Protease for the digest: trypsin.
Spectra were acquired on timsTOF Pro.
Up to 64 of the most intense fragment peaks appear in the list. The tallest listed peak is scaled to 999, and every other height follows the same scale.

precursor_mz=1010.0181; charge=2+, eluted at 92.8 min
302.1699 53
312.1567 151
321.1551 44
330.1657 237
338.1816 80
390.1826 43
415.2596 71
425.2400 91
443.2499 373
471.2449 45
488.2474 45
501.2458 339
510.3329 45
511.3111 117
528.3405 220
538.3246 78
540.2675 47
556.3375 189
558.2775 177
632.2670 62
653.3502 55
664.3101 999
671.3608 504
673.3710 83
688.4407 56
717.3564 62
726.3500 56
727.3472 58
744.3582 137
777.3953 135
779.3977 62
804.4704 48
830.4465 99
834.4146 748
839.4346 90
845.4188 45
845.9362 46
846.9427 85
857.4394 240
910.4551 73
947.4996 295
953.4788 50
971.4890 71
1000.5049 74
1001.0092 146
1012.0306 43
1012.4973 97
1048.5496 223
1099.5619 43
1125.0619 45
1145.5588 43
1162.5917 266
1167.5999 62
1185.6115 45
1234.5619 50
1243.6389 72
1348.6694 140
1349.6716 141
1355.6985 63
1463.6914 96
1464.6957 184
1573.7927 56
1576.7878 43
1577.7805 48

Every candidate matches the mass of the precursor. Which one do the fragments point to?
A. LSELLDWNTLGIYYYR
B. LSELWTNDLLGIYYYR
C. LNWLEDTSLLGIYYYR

Option A.

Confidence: 0.99
Assigned peaks:
mz,ion
302.1699,a3
312.1567,b3-H2O
321.1551,y2-NH3
330.1657,b3
338.1816,y2
425.2400,b4-H2O
443.2499,b4
471.2449,internal-ELLD
501.2458,y3
528.3405,a5
538.3246,b5-H2O
556.3375,b5
653.3502,b6-H2O
664.3101,y4
671.3608,b6
777.3953,y5
834.4146,y6
839.4346,b7-H2O
857.4394,b7
947.4996,y7
953.4788,y15(2+)
971.4890,b8
1001.0092,precursor-H2O(2+)
1048.5496,y8
1145.5588,y9-NH3
1162.5917,y9
1167.5999,b10-H2O
1185.6115,b10
1348.6694,y10
1349.6716,y10 iso1
1463.6914,y11
1576.7878,y12
1577.7805,y12 iso1